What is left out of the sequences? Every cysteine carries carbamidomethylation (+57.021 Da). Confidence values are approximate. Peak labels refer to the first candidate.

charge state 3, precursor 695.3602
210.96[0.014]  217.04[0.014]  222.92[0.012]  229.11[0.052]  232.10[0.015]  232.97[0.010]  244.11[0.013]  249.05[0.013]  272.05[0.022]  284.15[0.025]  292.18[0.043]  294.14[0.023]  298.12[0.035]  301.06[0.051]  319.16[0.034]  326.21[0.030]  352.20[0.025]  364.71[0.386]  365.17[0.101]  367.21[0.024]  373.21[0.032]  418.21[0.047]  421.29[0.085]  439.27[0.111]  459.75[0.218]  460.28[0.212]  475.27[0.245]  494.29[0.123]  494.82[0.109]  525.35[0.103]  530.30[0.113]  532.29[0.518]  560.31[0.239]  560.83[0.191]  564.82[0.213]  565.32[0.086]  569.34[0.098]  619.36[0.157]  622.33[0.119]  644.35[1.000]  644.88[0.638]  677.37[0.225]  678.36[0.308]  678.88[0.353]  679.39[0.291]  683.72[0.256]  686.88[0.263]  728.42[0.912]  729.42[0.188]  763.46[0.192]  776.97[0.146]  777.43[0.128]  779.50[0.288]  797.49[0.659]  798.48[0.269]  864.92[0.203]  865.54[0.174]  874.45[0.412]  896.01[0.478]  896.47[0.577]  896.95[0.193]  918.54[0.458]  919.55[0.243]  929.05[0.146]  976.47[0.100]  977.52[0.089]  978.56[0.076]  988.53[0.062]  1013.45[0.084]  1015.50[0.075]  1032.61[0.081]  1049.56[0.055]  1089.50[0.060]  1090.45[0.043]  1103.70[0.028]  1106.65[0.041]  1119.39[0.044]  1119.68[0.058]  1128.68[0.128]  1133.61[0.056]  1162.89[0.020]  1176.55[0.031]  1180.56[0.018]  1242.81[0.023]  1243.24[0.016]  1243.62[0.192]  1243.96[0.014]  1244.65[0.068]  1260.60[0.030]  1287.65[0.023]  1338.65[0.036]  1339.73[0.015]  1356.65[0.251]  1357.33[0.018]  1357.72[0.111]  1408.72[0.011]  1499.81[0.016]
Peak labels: 418.21 y4 | 475.27 y5 +G | 532.29 y6 +G | 728.42 y8 +PV | 364.71 y8++ | 1103.70 y11 +FDL | 1287.65 y13 +PS | 644.35 y13++ | 229.11 b2 +DL | 326.21 b3 +P | 439.27 b4 +L | 292.18 b6++ +GS | 797.49 b8 +TL | 1128.68 b11 +PSF | 564.82 b11++ | 1243.62 b12 +D | 622.33 b12++ | 1356.65 b13 +L | 678.88 b13++ | 776.97 b15++ +PV | 779.50 b8-H2O | 1338.65 b13-H2O | 298.12 a3 | 421.29 b4-H2O or y9++ | 729.42 y8 isotope | 798.48 b8 isotope | 1339.73 b13-H2O isotope
Likeliest peptide: DLPLGSTLPSFDLPVGGGEGR, near certain
PTMs: none
Chemical formula: C92H146N24O31
Theoretical neutral mass: 2083.0586 Da
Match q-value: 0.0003
Protein: Alkyl hydroperoxide reductase (BAE27_14375, A0A1E7YTC9)
Organism: Acidithiobacillus caldus
Residues the ladder does not order: D1-L2, G5-S6, T7-L8, P9-S10, P14-V15, G18-R21

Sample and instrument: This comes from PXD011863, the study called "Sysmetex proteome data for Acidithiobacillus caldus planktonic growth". Sample source (organism): Acidithiobacillus caldus. Sample conditions: material: planktonic cells. The proteins underwent trypsin digestion. The experiment used LTQ Orbitrap Elite as its mass spectrometer. Fragment masses are of low resolution, good to about 0.5 m/z.